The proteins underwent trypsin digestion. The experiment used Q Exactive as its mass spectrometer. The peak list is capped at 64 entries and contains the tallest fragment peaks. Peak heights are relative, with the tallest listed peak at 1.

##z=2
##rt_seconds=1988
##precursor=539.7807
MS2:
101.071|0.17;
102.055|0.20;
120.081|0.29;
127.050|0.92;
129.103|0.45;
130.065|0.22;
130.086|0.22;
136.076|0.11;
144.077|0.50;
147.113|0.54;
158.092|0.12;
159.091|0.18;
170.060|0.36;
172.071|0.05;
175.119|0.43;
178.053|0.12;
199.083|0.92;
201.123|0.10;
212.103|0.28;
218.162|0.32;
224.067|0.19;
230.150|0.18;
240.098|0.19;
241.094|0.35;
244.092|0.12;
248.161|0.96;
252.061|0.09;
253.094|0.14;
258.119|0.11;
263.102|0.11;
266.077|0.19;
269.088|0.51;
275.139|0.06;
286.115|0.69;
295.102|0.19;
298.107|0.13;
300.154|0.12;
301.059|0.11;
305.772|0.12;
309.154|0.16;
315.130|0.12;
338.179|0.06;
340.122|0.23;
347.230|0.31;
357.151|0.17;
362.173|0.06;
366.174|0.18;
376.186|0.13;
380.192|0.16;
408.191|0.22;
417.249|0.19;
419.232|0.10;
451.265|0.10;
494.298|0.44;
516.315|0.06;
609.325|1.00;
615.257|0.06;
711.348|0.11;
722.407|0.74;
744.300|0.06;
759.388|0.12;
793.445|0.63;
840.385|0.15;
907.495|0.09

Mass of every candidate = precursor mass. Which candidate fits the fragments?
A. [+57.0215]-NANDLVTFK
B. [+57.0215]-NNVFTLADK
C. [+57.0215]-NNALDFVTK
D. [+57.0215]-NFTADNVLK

Answer: C
Number of matched b and y ions: 6 for A, 5 for B, 11 for C and 3 for D.

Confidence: probable, 85%
Labelled peaks: 120.08 immonium F; 129.10 y(1)-H2O; 130.09 y(1)-NH3; 144.08 a(1); 147.11 y(1); 172.07 b(1); 201.12 int(VT); 230.15 y(2)-H2O; 248.16 y(2); 258.12 a(2); 263.10 int(DF); 269.09 b(2)-NH3; 286.12 b(2); 300.15 int(ALD); 340.12 b(3)-NH3; 347.23 y(3); 357.15 b(3); 362.17 int(DFV); 376.19 int(LDF); 494.30 y(4); 609.33 y(5); 722.41 y(6); 793.45 y(7); 907.50 y(8)